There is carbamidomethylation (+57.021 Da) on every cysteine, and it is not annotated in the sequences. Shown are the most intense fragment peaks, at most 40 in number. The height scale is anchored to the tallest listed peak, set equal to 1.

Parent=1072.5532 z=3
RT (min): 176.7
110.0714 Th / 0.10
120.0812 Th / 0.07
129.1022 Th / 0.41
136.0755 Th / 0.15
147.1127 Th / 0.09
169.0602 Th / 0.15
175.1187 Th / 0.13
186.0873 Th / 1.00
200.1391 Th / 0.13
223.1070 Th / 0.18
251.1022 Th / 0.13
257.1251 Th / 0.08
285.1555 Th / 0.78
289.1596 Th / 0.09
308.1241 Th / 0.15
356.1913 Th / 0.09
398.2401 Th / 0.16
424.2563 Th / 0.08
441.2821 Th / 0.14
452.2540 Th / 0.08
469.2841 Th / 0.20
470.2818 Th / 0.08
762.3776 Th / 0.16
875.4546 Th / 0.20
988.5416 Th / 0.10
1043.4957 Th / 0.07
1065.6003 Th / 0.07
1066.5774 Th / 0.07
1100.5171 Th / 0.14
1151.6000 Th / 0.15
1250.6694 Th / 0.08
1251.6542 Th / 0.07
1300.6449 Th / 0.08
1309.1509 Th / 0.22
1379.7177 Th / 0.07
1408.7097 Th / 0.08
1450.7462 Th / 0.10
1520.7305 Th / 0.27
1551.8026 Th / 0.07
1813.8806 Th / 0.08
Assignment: GQVLAKPGSINPHTDFTAEVYILSKEEGGR selected as M+2
Estimated confidence: very high, 98%
Modified residues: none
Chemical formula: C142H225N39O46
Theoretical neutral mass: 3212.6466 Da
Intensity explained: 71%
From protein: Elongation factor Tu (tuf1, Q79G84)
Protein positions: 292-321
Protein's organism: Bordetella bronchiseptica
Precursor neutral mass: 3214.638 Da (M+2 peak)
Order not shown by the fragments: G1-Q2, P7-N11, P12-T14, D15-F16, S24-E27
Interpreted peaks: 175.1187 (y1); 289.1596 (y3); 762.3776 (y7); 875.4546 (y8); 988.5416 (y9); 1151.6000 (y10); 1250.6694 (y11); 1379.7177 (y12); 1450.7462 (y13); 1551.8026 (y14); 1813.8806 (y16); 1309.1509 (y24++); 1408.7097 (y26++); 186.0873 (b2); 285.1555 (b3); 398.2401 (b4); 469.2841 (b5); 1065.6003 (b11); 1300.6449 (y24-NH3++); 169.0602 (b2-NH3); 452.2540 (b5-NH3); 441.2821 (a5); 200.1391 (int(AK)); 110.0714 (immonium H); 120.0812 (immonium F); 136.0755 (immonium Y)

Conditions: Sample source (organism): Bordetella bronchiseptica. Recorded for this sample: material: cells; medium: Stainer-Scholte medium. Proteolysis: trypsin. The measurements were made on Q Exactive.